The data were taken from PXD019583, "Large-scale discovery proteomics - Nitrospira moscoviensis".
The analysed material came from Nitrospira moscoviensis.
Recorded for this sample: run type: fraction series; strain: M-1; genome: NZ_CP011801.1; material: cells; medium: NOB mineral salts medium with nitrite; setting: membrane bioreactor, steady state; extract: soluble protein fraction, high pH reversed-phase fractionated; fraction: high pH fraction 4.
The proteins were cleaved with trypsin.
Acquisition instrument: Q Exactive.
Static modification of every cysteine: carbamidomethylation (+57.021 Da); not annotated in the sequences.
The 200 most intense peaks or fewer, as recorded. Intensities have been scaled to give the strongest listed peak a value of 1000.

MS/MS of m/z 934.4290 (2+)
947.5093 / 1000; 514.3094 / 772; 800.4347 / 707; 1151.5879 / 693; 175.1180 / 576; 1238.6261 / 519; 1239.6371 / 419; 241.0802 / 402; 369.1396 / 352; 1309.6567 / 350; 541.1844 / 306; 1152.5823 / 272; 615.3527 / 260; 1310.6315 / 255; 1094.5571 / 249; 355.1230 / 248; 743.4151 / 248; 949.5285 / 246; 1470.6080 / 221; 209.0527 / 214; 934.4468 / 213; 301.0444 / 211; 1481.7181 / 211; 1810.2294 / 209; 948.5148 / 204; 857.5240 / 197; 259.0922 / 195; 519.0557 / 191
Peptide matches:
  EEQGDASGFFGGATPNKR (confidence 0.99)
Modifications: none
Theoretical neutral mass: 1866.8497 Da
Precursor mass error: -3.3 ppm
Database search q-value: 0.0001
Organism: Nitrospira moscoviensis
Neutral mass: 1866.843 Da
Residues the ladder does not order: G4-D5, G12-A13, P15-K17
Ions assigned:
175.1180 → y_1
241.0802 → b_2-18
259.0922 → b_2
369.1396 → b_3-18
514.3094 → y_4
541.1844 → b_5-18
615.3527 → y_5
743.4151 → y_7
800.4347 → y_8
947.5093 → y_9
948.5148 → y_9 13C
1094.5571 → y_10
1151.5879 → y_11
1152.5823 → y_11 13C
1238.6261 → y_12
1239.6371 → y_12 13C
1309.6567 → y_13
1481.7181 → y_15